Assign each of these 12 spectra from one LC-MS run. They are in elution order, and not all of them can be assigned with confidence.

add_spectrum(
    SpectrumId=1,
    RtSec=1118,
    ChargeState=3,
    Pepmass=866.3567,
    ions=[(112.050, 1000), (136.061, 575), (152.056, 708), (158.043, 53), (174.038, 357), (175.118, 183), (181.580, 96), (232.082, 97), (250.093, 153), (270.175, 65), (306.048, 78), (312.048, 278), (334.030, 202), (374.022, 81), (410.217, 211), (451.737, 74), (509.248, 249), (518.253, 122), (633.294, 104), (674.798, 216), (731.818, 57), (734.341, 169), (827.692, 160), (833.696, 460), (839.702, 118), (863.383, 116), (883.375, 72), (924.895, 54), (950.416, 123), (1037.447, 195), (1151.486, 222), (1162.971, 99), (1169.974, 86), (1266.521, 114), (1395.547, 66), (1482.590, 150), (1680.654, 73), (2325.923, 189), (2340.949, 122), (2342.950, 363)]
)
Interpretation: [TMTpro]-RENDT[Phospho]DSEDNSSETSNQER - secure, 98%
Precursor mass error: -0.0 ppm
Fragment assignments:
| m/z | ion |
|---|---|
| 833.70 | precursor-H3PO4+++ |
| 509.25 | b6-H3PO4++ |
| 1151.49 | y10 |
| 674.80 | b9-H3PO4++ |
| 410.22 | b4++ |
| 1037.45 | y9 |
| 175.12 | y1 |
| 734.34 | y6 |
| 1482.59 | y13 |
| 950.42 | y8 |
| 863.38 | y7 |
| 1266.52 | y11 |
| 633.29 | y5 |
| 451.74 | b5-H3PO4++ |
| 1680.65 | y15-H3PO4 |
| 883.38 | b13-H3PO4++ |
| 1395.55 | y12 |
| 731.82 | b10-H3PO4++ |

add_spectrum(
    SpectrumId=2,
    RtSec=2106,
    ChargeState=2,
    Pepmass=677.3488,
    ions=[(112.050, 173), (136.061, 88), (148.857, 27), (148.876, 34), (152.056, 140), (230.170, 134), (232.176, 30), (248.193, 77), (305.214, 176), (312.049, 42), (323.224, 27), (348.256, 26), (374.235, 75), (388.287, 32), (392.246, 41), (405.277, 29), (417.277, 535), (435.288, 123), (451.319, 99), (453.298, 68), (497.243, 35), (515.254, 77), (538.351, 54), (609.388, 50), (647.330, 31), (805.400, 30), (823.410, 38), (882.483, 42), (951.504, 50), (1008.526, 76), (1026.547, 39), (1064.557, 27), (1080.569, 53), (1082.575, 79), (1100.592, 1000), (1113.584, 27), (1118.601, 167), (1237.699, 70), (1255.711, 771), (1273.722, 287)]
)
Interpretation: [TMTpro]-S[Phospho]GSEASK[TMTpro] - favoured, 70%; [TMTpro]-SGS[Phospho]EASK[TMTpro] - outside chance, 20%
The doubt is over which residue is modified.
Fragment assignments, assuming the first:
| m/z | ion |
|---|---|
| 305.21 | tag ion |
| 451.32 | y1 |
| 538.35 | y2 |
| 609.39 | y3 |
| 882.48 | y6 |
| 647.33 | b4-H3PO4 |
| 805.40 | b6-H3PO4 |

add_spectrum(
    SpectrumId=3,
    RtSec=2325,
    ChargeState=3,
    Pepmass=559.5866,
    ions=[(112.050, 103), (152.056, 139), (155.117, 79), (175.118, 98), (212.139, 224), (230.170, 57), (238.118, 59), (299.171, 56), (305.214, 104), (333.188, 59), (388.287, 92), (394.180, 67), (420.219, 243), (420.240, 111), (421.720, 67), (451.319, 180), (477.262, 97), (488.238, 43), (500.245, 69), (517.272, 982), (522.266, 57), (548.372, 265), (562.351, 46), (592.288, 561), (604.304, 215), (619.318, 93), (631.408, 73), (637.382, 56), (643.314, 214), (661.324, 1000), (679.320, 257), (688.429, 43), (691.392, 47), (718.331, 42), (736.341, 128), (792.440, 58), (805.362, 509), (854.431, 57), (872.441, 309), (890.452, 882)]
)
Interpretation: [TMTpro]-DGDSGS[Phospho]LGSPSASR - secure, 99%
Precursor mass error: +0.3 ppm
Fragment assignments:
| m/z | ion |
|---|---|
| 661.32 | y7 |
| 517.27 | y5 |
| 592.29 | b3 |
| 805.36 | b6-H3PO4 |
| 679.32 | b4 |
| 420.22 | y4 |
| 604.30 | y6 |
| 643.31 | y7-H2O |
| 736.34 | b5 |
| 420.24 | b1 |
| 305.21 | tag ion |
| 175.12 | y1 |
| 477.26 | b2 |
| 500.25 | y5-NH3 |
| 333.19 | y3 |
| 718.33 | b5-H2O |

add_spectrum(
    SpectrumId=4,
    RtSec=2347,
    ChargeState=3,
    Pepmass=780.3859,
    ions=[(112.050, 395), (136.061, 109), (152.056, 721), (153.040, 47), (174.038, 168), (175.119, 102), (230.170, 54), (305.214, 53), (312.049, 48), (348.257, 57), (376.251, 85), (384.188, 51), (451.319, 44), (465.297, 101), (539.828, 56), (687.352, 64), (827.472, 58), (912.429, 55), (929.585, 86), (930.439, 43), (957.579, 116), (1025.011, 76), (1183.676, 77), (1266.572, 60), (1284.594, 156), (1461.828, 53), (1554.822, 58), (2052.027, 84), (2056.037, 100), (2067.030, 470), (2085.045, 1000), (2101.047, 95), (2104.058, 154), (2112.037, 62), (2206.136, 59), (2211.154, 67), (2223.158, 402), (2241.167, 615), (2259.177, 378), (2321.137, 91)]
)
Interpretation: [TMTpro]-ARPSQLPEQSSS[Phospho]AQQNAR - uncertain, 50%; [TMTpro]-ARPSQLPEQSS[Phospho]SAQQNAR - outside chance, 20%; [TMTpro]-ARPSQLPEQS[Phospho]SSAQQNAR - outside chance, 15%
The doubt is over which residue is modified.
Fragment assignments, assuming the first:
| m/z | ion |
|---|---|
| 1284.59 | y12-H3PO4 |
| 957.58 | b6 |
| 175.12 | y1 |
| 929.59 | a6 |
| 376.25 | b1 |
| 1183.68 | b8 |
| 687.35 | y6 |
| 827.47 | b5-NH3 |
| 1554.82 | b12-H3PO4 |
| 348.26 | a1 |
| 305.21 | tag ion |
| 930.44 | y9-H3PO4 |

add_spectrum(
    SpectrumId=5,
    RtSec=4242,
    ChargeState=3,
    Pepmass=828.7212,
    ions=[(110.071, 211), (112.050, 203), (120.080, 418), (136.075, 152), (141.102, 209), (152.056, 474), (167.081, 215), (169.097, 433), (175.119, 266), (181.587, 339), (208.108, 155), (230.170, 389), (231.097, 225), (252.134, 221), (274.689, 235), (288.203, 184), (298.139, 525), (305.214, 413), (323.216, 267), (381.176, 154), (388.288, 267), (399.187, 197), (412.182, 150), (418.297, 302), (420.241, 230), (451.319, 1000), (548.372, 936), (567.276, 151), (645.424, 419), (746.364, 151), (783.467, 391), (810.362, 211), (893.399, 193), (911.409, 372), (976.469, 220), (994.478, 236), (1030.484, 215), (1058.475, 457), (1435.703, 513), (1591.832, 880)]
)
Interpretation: [TMTpro]-M[Oxidation]DAGDTFPATEESS[Phospho]PPK[TMTpro] - favoured, 70%; [TMTpro]-M[Oxidation]DAGDTFPATEES[Phospho]SPPK[TMTpro] - outside chance, 15%
The doubt is over which residue is modified.
Fragment assignments, assuming the first:
| m/z | ion |
|---|---|
| 451.32 | y1 |
| 548.37 | y2 |
| 1058.48 | b7 |
| 645.42 | y3 |
| 120.08 | F immonium |
| 305.21 | tag ion |
| 911.41 | b6 |
| 323.22 | y3++ |
| 994.48 | b7-CH4SO |
| 274.69 | y2++ |
| 1030.48 | a7 |
| 810.36 | b5 |
| 399.19 | internal PATE |
| 893.40 | b6-H2O |
| 746.36 | b5-CH4SO |
| 567.28 | b2 |

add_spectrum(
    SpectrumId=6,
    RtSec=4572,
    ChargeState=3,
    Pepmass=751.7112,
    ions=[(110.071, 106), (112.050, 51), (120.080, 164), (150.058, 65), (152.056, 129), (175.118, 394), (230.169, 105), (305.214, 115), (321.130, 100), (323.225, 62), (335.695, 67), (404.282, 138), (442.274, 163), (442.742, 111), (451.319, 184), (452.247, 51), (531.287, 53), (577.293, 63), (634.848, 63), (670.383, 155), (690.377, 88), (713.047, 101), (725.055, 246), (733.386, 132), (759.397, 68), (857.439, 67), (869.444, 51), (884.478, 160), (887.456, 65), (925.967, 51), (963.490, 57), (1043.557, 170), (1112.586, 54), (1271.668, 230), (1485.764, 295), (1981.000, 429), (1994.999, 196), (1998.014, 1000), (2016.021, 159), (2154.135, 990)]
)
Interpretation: [TMTpro]-HLDVDLDRQS[Phospho]LSSIDR - secure, 99%
Precursor mass error: -0.2 ppm
Fragment assignments:
| m/z | ion |
|---|---|
| 175.12 | y1 |
| 1485.76 | y13-H3PO4 |
| 1271.67 | y11-H3PO4 |
| 1043.56 | y9-H3PO4 |
| 442.27 | b1 |
| 884.48 | b5 |
| 670.38 | b3 |
| 733.39 | b10-H3PO4++ |
| 305.21 | tag ion |
| 442.74 | b5++ |
| 110.07 | H immonium |
| 690.38 | y6 |
| 759.40 | y7-H3PO4 |
| 857.44 | y15-H3PO4++ |
| 335.70 | b3++ |
| 887.46 | y8-H3PO4 |
| 577.29 | y5 |
| 634.85 | b8++ |
| 1112.59 | b7 |

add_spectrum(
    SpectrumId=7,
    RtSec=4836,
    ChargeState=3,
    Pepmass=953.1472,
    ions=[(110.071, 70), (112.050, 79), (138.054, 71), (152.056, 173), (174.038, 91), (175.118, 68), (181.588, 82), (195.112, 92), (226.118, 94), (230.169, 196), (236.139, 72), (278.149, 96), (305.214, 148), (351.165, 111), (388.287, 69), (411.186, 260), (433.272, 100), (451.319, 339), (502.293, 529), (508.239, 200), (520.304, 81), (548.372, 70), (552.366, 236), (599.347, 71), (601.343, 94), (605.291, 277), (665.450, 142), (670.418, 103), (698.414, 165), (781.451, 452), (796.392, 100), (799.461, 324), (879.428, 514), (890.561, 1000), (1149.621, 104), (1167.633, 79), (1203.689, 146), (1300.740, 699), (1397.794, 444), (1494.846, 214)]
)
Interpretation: [TMTpro]-GAS[Phospho]PVTPSTT[Phospho]PPPPTDPQLTK[TMTpro] - uncertain, 45%; [TMTpro]-GAS[Phospho]PVTPS[Phospho]TTPPPPTDPQLTK[TMTpro] - outside chance, 25%; [TMTpro]-GAS[Phospho]PVTPST[Phospho]TPPPPTDPQLTK[TMTpro] - outside chance, 15%; [TMTpro]-GAS[Phospho]PVT[Phospho]PSTTPPPPTDPQLTK[TMTpro] - outside chance, 10%
The doubt is over which residue is modified.
Fragment assignments, assuming the first:
| m/z | ion |
|---|---|
| 890.56 | y5 |
| 1300.74 | y9 |
| 502.29 | b3-H3PO4 |
| 879.43 | b6-H2O |
| 1397.79 | y10 |
| 451.32 | y1 |
| 799.46 | b6-H3PO4 |
| 605.29 | internal PPPPTD |
| 411.19 | internal PPTD |
| 552.37 | y2 |
| 1494.85 | y11 |
| 508.24 | internal PPPTD |
| 698.41 | b5-H3PO4 |
| 305.21 | tag ion |
| 1203.69 | y8 |
| 665.45 | y3 |
| 796.39 | b5 |
| 433.27 | b2 |
| 226.12 | internal PQ |
| 195.11 | internal PP |
| 599.35 | b4-H3PO4 |

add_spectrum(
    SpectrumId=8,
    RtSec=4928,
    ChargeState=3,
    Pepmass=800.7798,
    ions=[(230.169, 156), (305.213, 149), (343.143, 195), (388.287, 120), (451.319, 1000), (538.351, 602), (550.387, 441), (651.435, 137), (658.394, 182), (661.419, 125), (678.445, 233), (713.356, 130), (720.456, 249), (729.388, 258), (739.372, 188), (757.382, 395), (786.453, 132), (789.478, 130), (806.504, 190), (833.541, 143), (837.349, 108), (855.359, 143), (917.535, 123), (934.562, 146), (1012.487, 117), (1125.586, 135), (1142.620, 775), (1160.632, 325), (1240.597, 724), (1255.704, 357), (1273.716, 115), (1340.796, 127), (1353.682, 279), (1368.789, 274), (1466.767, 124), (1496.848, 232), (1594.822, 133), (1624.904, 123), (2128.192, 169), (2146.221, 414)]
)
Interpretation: [TMTpro]-RQS[Phospho]QQLDLLQQQVK[TMTpro] - secure, 99%
Precursor mass error: -0.3 ppm
Fragment assignments:
| m/z | ion |
|---|---|
| 451.32 | y1 |
| 1142.62 | b7-H3PO4 |
| 1240.60 | b7 |
| 550.39 | y2 |
| 1255.70 | b8-H3PO4 |
| 1353.68 | b8 |
| 1368.79 | b9-H3PO4 |
| 678.45 | y3 |
| 1496.85 | b10-H3PO4 |
| 806.50 | y4 |
| 658.39 | b3-H3PO4 |
| 305.21 | tag ion |
| 934.56 | y5 |
| 1594.82 | b10 |
| 786.45 | b4-H3PO4 |
| 789.48 | y4-NH3 |
| 661.42 | y3-NH3 |
| 1466.77 | b9 |
| 917.54 | y5-NH3 |
| 1624.90 | b11-H3PO4 |
| 1012.49 | b5 |

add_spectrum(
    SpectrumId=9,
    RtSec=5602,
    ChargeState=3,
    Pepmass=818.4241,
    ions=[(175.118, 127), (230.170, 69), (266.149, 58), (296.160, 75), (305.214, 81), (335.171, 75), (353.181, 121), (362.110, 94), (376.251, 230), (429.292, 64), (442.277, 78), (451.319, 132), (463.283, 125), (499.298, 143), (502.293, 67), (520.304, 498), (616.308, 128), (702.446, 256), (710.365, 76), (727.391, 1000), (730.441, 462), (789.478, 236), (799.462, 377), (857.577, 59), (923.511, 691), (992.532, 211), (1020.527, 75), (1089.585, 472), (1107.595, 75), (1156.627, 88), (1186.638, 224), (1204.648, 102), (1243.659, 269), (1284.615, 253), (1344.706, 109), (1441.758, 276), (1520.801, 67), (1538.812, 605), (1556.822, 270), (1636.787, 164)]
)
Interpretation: [TMTpro]-ASGPLSPPTGPPS[Phospho]PVPMGPAVR - uncertain, 55%; [TMTpro]-ASGPLS[Phospho]PPTGPPSPVPMGPAVR - uncertain, 40%
The doubt is over which residue is modified.
Fragment assignments, assuming the first:
| m/z | ion |
|---|---|
| 727.39 | y7 |
| 923.51 | y9 |
| 1538.81 | y16-H3PO4 |
| 520.30 | b3 |
| 1089.59 | y11-H3PO4 |
| 730.44 | b5 |
| 799.46 | b6-H2O |
| 1441.76 | y15-H3PO4 |
| 1243.66 | y13-H3PO4 |
| 702.45 | a5 |
| 1284.62 | y12 |
| 376.25 | b1 |
| 1186.64 | y12-H3PO4 |
| 992.53 | y10-H3PO4 |
| 1636.79 | y16 |
| 499.30 | y5 |
| 175.12 | y1 |
| 463.28 | b2 |
| 353.18 | internal PPTG |
| 1344.71 | y14-H3PO4 |
| 362.11 | internal PPS[Phospho] |
| 305.21 | tag ion |
| 442.28 | y4 |
| 710.37 | y7-NH3 |
| 296.16 | internal PPT |
| 502.29 | b3-H2O |

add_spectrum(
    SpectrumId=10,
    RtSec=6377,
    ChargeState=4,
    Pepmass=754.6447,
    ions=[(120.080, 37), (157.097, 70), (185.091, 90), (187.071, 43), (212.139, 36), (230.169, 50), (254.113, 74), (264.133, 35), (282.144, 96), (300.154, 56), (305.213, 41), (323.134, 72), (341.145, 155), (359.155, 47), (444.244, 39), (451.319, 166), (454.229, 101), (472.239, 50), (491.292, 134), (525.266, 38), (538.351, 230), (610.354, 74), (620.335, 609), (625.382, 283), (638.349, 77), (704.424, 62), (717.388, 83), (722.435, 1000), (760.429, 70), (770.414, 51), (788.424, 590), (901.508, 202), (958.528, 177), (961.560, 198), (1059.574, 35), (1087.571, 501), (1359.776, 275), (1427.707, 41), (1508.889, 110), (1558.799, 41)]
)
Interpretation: [TMTpro]-WEPALGEPSSSIPTTVGS[Phospho]LPSSK[TMTpro] - probable, 90%
Precursor mass error: -0.1 ppm
Fragment assignments:
| m/z | ion |
|---|---|
| 722.44 | y4 |
| 620.34 | b2 |
| 788.42 | b4 |
| 1087.57 | b7 |
| 625.38 | y3 |
| 1359.78 | y11-H3PO4 |
| 538.35 | y2 |
| 901.51 | b5 |
| 961.56 | y7-H3PO4 |
| 958.53 | b6 |
| 451.32 | y1 |
| 491.29 | b1 |
| 282.14 | internal LGE-H2O |
| 185.09 | internal PS |
| 717.39 | b3 |
| 760.43 | a4 |
| 157.10 | internal VG |
| 704.42 | y4-H2O |
| 300.15 | internal LGE |
| 770.41 | b4-H2O |
| 472.24 | internal PSSSI |
| 359.16 | internal PSSS |
| 187.07 | internal GE |
| 305.21 | tag ion |
| 1558.80 | b12 |
| 1427.71 | b11-H2O |
| 1059.57 | a7 |

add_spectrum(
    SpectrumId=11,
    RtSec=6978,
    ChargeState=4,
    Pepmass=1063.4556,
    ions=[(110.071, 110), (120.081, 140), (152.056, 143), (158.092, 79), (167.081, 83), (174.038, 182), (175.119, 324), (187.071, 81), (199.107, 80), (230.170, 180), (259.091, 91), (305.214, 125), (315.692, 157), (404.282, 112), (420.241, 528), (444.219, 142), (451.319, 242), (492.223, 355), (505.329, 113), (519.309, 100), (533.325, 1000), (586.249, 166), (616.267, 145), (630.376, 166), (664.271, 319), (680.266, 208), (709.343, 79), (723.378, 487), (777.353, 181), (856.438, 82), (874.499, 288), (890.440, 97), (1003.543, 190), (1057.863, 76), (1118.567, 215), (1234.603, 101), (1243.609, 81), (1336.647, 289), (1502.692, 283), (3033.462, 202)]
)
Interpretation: [TMTpro]-DLPPFEDES[Phospho]EGLLGTEGPM[Oxidation]EEEEDGEELIGDGMER - probable, 85%
Precursor mass error: +0.1 ppm
Fragment assignments:
| m/z | ion |
|---|---|
| 533.33 | b2 |
| 420.24 | b1 |
| 492.22 | y4 |
| 175.12 | y1 |
| 664.27 | y6 |
| 874.50 | b5 |
| 1502.69 | b11-H3PO4 |
| 1118.57 | b7 |
| 1003.54 | b6 |
| 777.35 | y7 |
| 630.38 | b3 |
| 586.25 | internal PPFED |
| 120.08 | F immonium |
| 305.21 | tag ion |
| 505.33 | a2 |
| 890.44 | y8 |
| 259.09 | internal EE |
| 187.07 | internal EG |
| 158.09 | y1-NH3 |

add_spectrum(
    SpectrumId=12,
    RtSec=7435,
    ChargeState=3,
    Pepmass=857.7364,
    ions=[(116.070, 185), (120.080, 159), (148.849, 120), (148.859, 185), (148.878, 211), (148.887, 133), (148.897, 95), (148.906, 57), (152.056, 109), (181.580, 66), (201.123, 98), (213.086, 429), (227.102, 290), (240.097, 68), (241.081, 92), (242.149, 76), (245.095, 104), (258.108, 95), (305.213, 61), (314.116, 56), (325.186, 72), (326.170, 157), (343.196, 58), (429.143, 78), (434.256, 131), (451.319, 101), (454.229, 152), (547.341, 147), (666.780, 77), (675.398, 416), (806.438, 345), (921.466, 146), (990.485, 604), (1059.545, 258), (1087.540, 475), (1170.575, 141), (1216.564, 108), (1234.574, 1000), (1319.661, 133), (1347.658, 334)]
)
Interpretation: [TMTpro]-EIQMDS[Phospho]PM[Oxidation]LLSDLPDLQEP - secure, 99%
Precursor mass error: +0.6 ppm
Fragment assignments:
| m/z | ion |
|---|---|
| 1234.57 | b8-H3PO4 |
| 990.49 | b6-H3PO4 |
| 1087.54 | b7-H3PO4 |
| 213.09 | internal PD |
| 675.40 | b3 |
| 806.44 | b4 |
| 1347.66 | b9-H3PO4 |
| 227.10 | y2-H2O |
| 116.07 | y1 |
| 326.17 | internal DLP |
| 454.23 | internal PDLQ |
| 547.34 | b2 |
| 921.47 | b5 |
| 434.26 | b1 |
| 245.10 | internal PM[Oxidation] |
| 201.12 | internal LS |
| 258.11 | internal QE |
| 242.15 | internal IQ |
| 240.10 | internal QE-H2O |
| 305.21 | tag ion |

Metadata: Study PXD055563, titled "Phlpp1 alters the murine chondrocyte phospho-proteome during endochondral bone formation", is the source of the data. Organism of origin: Mus musculus. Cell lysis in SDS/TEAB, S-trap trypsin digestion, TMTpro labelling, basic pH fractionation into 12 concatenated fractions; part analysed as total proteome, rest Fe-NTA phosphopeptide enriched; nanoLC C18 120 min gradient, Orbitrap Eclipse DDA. Experimental condition: material: chondrocytes; extract: phosphopeptide enriched (Fe-NTA); fraction: 01. Digest: trypsin.